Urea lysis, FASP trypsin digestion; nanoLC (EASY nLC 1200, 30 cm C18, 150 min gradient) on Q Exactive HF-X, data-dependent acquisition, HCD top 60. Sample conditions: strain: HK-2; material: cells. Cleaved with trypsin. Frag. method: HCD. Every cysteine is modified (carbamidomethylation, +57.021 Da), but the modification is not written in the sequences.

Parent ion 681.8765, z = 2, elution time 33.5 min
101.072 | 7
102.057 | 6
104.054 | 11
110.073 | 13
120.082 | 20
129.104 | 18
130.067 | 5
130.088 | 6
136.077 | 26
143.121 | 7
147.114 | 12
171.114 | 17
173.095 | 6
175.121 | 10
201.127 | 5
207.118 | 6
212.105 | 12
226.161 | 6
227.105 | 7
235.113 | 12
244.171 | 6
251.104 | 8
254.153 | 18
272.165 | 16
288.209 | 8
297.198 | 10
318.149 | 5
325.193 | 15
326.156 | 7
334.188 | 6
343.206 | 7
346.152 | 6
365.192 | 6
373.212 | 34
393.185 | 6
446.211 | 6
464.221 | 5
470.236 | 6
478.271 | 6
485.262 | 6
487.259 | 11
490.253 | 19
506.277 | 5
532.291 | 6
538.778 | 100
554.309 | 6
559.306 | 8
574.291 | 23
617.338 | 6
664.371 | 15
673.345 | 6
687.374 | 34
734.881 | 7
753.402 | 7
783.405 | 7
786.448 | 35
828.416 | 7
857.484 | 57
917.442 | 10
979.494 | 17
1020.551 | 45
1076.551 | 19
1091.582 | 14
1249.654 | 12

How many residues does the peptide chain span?
13 amino acid residues.

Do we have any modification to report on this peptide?
No reportable modification.

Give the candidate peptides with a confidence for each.
IGTAYAVLSNPEK [99%]

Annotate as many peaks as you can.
{"y8": 857.484, "y9": 1020.551, "y7": 786.448, "y6": 687.374, "y3": 373.212, "imm(Y)": 136.077, "y5": 574.291, "y1-H2O": 129.104, "b3-H2O": 254.153, "b2": 171.114, "b3": 272.165, "b4-H2O": 325.193, "y10": 1091.582, "y12": 1249.654, "y1": 147.114, "int NP": 212.105, "y4": 487.259, "a2": 143.121, "b4": 343.206, "int PE": 227.105, "a3": 244.171, "int TA": 173.095, "y4-NH3": 470.236, "y1-NH3": 130.088, "imm(E)": 102.057, "a5": 478.271, "int LS": 201.127, "b5": 506.277}

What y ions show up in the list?
y1, y3, y4, y5, y6, y7, y8, y9, y10 and y12.